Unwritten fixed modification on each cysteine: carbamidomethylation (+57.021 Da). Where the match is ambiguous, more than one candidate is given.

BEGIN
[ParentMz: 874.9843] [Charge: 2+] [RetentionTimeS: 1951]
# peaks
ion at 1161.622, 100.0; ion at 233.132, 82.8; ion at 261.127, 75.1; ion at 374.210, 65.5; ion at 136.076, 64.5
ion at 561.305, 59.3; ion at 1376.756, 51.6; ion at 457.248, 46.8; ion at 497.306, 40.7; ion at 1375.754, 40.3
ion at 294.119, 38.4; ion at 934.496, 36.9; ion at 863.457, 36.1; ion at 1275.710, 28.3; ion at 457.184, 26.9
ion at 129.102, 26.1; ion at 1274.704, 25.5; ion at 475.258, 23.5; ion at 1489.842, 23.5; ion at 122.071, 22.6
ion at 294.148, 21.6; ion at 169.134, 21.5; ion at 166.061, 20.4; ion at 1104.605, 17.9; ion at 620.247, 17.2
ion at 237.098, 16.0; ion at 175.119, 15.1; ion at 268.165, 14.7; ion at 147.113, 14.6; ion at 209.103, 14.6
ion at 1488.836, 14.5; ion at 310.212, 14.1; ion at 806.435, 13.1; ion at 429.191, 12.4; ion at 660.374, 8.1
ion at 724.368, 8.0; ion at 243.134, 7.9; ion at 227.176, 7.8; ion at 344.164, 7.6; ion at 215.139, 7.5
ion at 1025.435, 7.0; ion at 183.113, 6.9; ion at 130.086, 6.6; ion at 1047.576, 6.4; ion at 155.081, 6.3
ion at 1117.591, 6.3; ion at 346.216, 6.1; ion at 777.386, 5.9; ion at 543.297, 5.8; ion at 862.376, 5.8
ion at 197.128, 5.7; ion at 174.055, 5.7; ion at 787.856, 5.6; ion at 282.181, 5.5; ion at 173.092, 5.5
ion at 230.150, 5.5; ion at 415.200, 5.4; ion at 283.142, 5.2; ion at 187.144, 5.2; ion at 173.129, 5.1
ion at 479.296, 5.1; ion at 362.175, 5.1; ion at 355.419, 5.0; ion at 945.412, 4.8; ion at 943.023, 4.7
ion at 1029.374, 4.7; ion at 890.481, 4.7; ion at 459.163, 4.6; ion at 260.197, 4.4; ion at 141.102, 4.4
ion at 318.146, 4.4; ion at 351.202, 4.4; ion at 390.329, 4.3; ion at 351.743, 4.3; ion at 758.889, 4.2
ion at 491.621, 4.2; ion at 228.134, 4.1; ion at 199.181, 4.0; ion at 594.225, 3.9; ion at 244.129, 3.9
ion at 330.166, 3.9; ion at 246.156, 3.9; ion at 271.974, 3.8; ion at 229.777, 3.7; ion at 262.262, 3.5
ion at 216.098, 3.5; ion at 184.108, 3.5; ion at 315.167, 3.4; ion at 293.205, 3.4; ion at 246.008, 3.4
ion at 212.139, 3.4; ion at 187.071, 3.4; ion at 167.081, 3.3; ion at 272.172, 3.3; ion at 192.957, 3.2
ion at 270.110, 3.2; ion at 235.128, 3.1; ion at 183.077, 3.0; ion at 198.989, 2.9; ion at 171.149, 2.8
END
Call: M[+15.9949]IITIGGLAGTGTTTVAR (confident, 99%)
Modified residues: oxidation on M1; Chemical formula: C74H133N21O25S; Precursor mass error: +2.2 ppm; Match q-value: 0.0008; Source protein: Cytidylate kinase (cmk, O26138); Residues: 1-18
Identified fragments:
175.119  y1
187.144  int(IT-CO)
197.128  b2-CH4SO
199.181  int(II-CO)
215.139  int(IT)
216.098  int(GTG)
227.176  int(II)
228.134  int(IGG)
233.132  a2
246.156  y2
261.127  b2
310.212  b3-CH4SO
346.216  a3
374.210  b3
457.248  b4-H2O
475.258  b4
806.435  y8
863.457  y9
934.496  y10
1047.576  y11
1104.605  y12
1161.622  y13
1274.704  y14
1275.710  y14 isotope
1375.754  y15
1376.756  y15 isotope
1488.836  y16
1489.842  y16 isotope

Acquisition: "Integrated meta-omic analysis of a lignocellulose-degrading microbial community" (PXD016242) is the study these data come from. Recorded for this sample: organism: SEM1b microbial consortium (Ruminiclostridium thermocellum, Coprothermobacter proteolyticus, Methanothermobacter thermautotrophicus and others); material: cells from culture; medium: spruce cellulose medium; time: 13 h. The proteins were cleaved with trypsin. Run on Q Exactive, fragmented with HCD.